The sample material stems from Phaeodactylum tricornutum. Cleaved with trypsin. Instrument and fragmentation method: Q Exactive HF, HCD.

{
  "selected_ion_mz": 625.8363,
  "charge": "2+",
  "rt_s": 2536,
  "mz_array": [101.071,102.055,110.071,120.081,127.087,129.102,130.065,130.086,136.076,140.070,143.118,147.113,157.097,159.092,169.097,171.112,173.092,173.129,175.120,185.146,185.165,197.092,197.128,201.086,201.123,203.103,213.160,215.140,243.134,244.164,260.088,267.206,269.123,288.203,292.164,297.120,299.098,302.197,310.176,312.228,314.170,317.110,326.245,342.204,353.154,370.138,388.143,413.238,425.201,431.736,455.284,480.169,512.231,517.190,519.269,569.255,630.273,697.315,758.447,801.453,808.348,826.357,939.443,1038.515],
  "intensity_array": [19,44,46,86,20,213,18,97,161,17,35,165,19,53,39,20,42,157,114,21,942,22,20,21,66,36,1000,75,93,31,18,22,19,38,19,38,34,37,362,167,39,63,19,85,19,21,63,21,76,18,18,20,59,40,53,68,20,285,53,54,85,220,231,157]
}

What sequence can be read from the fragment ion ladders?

At charge 2+, a precursor m/z of 625.8363 gives a neutral mass of 1249.658 Da.

y series, reading in from the C-terminus, initial value water plus a proton (19.018):
y1 147.113: +128.095 = K
y2 310.176: +163.063 = Y
y3 425.201: +115.025 = D
y4 512.231: +87.030 = S
y5 569.255: +57.024 = G
y(n) 697.315: +128.060 = a gap, perhaps Q, or A + G
y(n) 826.357: +129.042 = E
y(n) 939.443: +113.086 = L/I
y(n) 1038.515: +99.072 = V
What is left from the last y ion to MH+: 212.15 = a gap, perhaps L/I + V

Series: b; read from: N-terminus; start: a proton (1.007):
b2 213.160: +212.153 = a gap, perhaps L/I + V
b3 312.228: +99.068 = V

The steps fix {212.153}VLE{128.060}GSDYK, where a mass stands for residues that they leave open. Leu and Ile weigh the same, so both are written L.

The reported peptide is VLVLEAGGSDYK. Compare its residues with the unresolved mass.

212.153 = VL (calculated 212.152)
128.060 = AG (calculated 128.059)
The peptide's calculated mass is 1249.655 Da.

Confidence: very strong
Fragment annotation:
m/z 102.055: Imm-E
m/z 129.102: y1-H2O
m/z 130.086: y1-NH3
m/z 136.076: Imm-Y
m/z 147.113: y1
m/z 173.092: internal EA-CO
m/z 185.165: a2
m/z 201.086: internal EA
m/z 213.160: b2
m/z 215.140: internal LE-CO
m/z 243.134: internal LE
m/z 260.088: internal GSD
m/z 292.164: y2-H2O
m/z 310.176: y2
m/z 312.228: b3
m/z 314.170: internal LEA
m/z 317.110: internal GGSD
m/z 326.245: internal LVL
m/z 342.204: internal VLE
m/z 413.238: internal VLEA
m/z 425.201: y3
m/z 455.284: internal LVLE
m/z 512.231: y4
m/z 569.255: y5
m/z 697.315: y7
m/z 808.348: y8-H2O
m/z 826.357: y8
m/z 939.443: y9
m/z 1038.515: y10